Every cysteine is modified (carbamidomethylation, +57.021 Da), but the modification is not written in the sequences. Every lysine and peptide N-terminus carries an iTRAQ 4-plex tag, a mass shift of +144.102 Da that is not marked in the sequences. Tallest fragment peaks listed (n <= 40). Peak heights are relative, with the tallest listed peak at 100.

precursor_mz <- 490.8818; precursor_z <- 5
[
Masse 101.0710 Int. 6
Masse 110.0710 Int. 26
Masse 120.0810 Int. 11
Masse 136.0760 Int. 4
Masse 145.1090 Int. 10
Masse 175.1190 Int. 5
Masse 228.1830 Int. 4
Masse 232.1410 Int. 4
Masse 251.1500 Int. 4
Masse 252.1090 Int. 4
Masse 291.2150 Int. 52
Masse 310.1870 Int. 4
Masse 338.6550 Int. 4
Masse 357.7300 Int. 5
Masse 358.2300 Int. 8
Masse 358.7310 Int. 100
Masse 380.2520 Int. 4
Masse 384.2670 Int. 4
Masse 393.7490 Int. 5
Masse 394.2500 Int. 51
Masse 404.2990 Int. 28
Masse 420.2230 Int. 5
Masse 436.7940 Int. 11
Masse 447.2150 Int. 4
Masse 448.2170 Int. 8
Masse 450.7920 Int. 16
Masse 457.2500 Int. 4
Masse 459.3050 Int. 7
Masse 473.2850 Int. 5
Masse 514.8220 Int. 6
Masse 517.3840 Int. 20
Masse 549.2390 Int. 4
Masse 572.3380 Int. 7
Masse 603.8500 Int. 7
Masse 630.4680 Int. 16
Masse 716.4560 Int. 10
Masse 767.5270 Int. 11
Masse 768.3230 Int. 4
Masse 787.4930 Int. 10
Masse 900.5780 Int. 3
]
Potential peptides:
1. AKLDALQDTGMNHHLLLK, probability 0.99
Modified residues: only the fixed ones
Elemental formula: C100[13C]9H184N29[15N]3O29S
Theoretical neutral mass: 2449.3841 Da
Precursor error: -4.7 ppm
Cleavages seen: 11 of 17
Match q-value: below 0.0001
Protein: Nucleobindin-2 (Nucb2, P81117)
Residues: 120-137
Order not shown by the fragments: A1-D4, G10-H13
Fragment matches: 101.0710: imm. Q | 110.0710: imm. H | 145.1090: whole tag | 251.1500: internal HL | 252.1090: internal NH | 291.2150: y1+ | 358.7310: b4++ | 384.2670: y5++ | 394.2500: b5++ | 404.2990: y2+ | 450.7920: b6++ | 514.8220: b7++ | 517.3840: y3+ | 572.3380: b8++ | 603.8500: y9++ | 630.4680: y4+ | 716.4560: b4+ | 767.5270: y5+ | 787.4930: b5+ | 900.5780: b6+

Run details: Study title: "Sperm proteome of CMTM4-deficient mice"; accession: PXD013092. The sample was sourced from Mus musculus. Experimental condition: material: sperm; itraq mix: Cmtm4 knockout and wild type. Cleavage enzyme: trypsin. MS used: Q Exactive.